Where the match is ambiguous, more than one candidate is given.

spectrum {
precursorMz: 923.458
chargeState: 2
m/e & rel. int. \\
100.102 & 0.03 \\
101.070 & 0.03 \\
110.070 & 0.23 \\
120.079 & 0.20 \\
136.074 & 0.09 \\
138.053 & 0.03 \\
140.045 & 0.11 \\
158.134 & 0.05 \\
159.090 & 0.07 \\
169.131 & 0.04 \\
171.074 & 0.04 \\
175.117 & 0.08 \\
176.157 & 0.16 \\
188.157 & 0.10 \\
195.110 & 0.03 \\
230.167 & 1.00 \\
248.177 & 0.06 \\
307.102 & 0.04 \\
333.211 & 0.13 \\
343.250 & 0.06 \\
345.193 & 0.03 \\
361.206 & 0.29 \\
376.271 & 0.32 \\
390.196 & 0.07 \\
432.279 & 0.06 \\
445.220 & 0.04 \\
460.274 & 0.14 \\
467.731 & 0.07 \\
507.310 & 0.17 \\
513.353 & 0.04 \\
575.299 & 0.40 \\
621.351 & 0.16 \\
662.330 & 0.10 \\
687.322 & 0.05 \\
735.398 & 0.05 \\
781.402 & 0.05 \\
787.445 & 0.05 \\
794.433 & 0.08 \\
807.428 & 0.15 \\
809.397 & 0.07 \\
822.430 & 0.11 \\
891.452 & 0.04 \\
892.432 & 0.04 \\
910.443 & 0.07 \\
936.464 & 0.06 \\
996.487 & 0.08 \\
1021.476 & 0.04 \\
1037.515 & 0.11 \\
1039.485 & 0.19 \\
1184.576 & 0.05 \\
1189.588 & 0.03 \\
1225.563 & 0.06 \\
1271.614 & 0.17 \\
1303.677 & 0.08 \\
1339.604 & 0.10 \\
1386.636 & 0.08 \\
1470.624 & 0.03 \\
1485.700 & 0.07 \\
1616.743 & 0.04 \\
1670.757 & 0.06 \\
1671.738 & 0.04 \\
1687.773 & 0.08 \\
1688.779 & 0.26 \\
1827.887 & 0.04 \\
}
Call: (+229.16)-MVDSFTEWNMK(+229.16)
Conf.: confident, 99%
Competing matches: none close
PTMs: a TMT 6/10/11-plex tag on the N-terminus and a TMT 6/10/11-plex tag on K11
Molecular formula: C77[13C]8H130N16[15N]2O23S2
Calculated mass: 1844.9207 Da
Explained intensity: 63%
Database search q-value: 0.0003
Species: Nematostella vectensis
Precursor neutral mass: 1844.901 Da
Identified fragments:
120.079  imm F
159.090  imm W
230.167  whole tag
333.211  a1
361.206  b1
376.271  y1
432.279  a2
460.274  b2
507.310  y2
575.299  b3
621.351  y3
662.330  b4
781.402  a5
807.428  y4
809.397  b5
892.432  b6-H2O
910.443  b6
936.464  y5
1021.476  b7-H2O
1037.515  y6
1039.485  b7
1184.576  y7
1225.563  b8
1271.614  y8
1339.604  b9
1386.636  y9
1485.700  y10

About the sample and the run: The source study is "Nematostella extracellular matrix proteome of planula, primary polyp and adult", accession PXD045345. The sample was sourced from Nematostella vectensis. The sample: material: decellularized mesoglea (extracellular matrix). Protease used: trypsin. Mass spectrometer: Q Exactive.